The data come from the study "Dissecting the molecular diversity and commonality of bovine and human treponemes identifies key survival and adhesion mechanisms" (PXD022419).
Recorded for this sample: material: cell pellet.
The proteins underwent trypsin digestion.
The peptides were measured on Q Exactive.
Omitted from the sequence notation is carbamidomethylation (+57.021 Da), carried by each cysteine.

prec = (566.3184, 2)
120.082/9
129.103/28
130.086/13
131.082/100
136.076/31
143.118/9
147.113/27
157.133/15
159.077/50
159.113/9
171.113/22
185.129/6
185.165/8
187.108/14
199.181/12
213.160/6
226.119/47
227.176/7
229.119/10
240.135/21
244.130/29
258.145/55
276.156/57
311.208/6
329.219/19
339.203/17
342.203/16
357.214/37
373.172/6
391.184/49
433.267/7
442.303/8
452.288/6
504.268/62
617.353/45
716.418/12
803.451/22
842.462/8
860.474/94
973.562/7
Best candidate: SAIGSVILDEK (very strong, 99%)
Modifications: none
Theoretical neutral mass: 1130.6183 Da
Error: +3.5 ppm
Share of listed intensity explained: 88%
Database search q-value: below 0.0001
Measured neutral mass: 1130.622 Da
Residues the ladder does not order: S1-A2
What each peak is:
- y1-H2O, 129.103
- y1-NH3, 130.086
- a2, 131.082
- int IG-CO, 143.118
- y1, 147.113
- int AI-CO, 157.133
- b2, 159.077
- int SV-CO, 159.113
- int IG, 171.113
- int AI, 185.129
- int VI-CO, 185.165
- int SV, 187.108
- int IL-CO, 199.181
- int VI, 213.160
- int GSV-H2O, 226.119
- int IL, 227.176
- int LD, 229.119
- int GSV, 244.130
- y2-H2O, 258.145
- y2, 276.156
- int ILD, 342.203
- int IGSV, 357.214
- y3-H2O, 373.172
- y3, 391.184
- y4, 504.268
- y5, 617.353
- y6, 716.418
- y7, 803.451
- y8-H2O, 842.462
- y8, 860.474
- y9, 973.562